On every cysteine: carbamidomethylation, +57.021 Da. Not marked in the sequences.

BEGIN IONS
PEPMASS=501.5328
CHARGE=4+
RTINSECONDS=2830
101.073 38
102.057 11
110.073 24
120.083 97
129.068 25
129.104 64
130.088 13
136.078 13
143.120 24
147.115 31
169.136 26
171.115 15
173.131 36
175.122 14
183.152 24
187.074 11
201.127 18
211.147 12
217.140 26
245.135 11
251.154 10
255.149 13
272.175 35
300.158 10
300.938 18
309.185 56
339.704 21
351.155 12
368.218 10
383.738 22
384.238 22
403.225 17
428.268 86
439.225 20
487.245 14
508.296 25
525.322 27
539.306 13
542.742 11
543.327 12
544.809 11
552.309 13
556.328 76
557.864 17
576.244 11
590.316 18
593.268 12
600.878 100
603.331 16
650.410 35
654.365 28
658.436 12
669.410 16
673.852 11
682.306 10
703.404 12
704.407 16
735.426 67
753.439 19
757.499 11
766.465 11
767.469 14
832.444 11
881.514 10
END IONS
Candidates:
  LMDDTQVSIDKVQAALKK (confidence 0.90)
Modified residues: none; Elemental formula: C86H151N23O29S; Calculated monoisotopic mass: 2002.0769 Da; Matched intensity: 23%; Bonds covered: 7 of 17; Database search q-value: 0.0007; From protein: Septation ring formation regulator EzrA (ezrA, A0AAW9JUH8); Position in protein: 114-131; Protein's organism: Carnobacterium maltaromaticum; Neutral mass: 2002.102 Da
Peak assignments: 101.07 imm. Q; 129.10 y1-H2O; 130.09 y1-NH3; 147.12 y1; 217.14 a2; 245.14 b2; 576.24 b5; 600.88 y11²⁺; 650.41 y12²⁺; 658.44 y6; 757.50 y7
Probable co-eluting peptide: HVTIGLGGPLQGVPR/3 at m/z 500.97, with 175.12 y1; 272.18 y2; 428.27 y4; 508.30 b5; 556.33 y5; 669.41 y6; 735.43 b8; 766.47 y7

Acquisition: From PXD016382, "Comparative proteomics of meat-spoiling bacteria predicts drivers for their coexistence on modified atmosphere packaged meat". Sample conditions: material: bacterial cells; medium: meat simulation medium; time: exponential growth phase. Proteins were proteolysed with trypsin. Instrument used: Q Exactive HF-X. Fragmentation used: HCD.